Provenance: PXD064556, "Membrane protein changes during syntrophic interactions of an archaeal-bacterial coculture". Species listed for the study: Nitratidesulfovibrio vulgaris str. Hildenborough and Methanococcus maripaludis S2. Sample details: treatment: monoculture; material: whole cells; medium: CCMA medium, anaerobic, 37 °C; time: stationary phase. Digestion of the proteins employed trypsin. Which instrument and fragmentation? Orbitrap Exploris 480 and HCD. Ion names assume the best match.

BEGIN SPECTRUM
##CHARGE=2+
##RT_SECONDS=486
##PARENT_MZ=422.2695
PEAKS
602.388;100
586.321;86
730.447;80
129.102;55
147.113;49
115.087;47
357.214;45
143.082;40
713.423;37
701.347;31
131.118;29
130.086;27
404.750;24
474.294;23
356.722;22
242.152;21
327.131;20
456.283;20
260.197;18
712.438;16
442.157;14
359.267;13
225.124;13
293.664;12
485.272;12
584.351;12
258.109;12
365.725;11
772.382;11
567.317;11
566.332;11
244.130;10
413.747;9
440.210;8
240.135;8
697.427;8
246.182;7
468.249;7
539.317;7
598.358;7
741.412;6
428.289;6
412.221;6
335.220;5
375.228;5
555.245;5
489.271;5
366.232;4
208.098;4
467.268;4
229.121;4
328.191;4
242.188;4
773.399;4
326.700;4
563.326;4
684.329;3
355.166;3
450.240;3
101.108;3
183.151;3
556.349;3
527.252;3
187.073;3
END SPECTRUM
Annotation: K immonium = 101.108, y1-H2O = 129.102, y1-NH3 = 130.086, y1 = 147.113, b2-NH3 = 225.124, int. DL = 229.121, b2 = 242.152, int. KD = 244.130, y2 = 246.182, y6-H2O 2+ = 356.722, y6-NH3 2+ = 357.214, y3 = 359.267, y6 2+ = 365.725, y4-H2O = 456.283, b4-H2O = 467.268, b4-NH3 = 468.249, y4 = 474.294, b4 = 485.272, b5 = 598.358, y5 = 602.388, b6 = 697.427, y6-H2O = 712.438, y6-NH3 = 713.423, y6 = 730.447
Leading candidate: IQKDLVK, very high, 99%
Modifications: none; Calculated mass: 842.5226 Da; Error: +2.2 ppm; Cleavages seen: 6 of 6; Precursor neutral mass: 842.524 Da
Further peaks fit a co-eluting peptide: AADPNDIK (2+), giving b2 = 143.082, b3 = 258.109, y2 = 260.197, y4 = 489.271, y5 = 586.321, y6 = 701.347, y7 = 772.382